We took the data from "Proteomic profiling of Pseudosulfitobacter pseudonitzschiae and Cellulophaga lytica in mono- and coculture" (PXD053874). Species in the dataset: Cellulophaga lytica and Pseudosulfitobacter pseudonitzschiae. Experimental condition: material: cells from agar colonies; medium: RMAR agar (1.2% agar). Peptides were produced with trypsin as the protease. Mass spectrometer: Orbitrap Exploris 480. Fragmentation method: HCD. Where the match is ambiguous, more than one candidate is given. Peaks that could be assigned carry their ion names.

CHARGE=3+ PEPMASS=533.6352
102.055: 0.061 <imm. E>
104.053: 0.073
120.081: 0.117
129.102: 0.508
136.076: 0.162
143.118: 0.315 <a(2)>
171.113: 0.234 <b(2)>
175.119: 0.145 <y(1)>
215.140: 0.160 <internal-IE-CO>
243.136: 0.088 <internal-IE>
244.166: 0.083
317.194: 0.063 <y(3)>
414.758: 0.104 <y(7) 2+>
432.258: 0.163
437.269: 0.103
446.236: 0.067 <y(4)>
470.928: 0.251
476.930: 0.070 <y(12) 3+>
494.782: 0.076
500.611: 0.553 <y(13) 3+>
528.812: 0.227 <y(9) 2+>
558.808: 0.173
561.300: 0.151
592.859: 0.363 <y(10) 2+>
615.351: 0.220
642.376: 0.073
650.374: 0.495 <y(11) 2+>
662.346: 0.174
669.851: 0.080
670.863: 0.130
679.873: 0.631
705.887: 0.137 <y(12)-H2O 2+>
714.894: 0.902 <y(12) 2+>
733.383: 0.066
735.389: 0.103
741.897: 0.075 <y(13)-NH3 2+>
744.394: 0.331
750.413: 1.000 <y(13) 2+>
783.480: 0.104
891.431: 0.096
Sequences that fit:
1) VAEDKIDRIIEAAR, near certain, 99%
Molecular formula: C68H119N21O23 | Calculated monoisotopic mass: 1597.8788 Da | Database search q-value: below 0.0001 | Organism: Cellulophaga lytica | Neutral mass: 1597.884 Da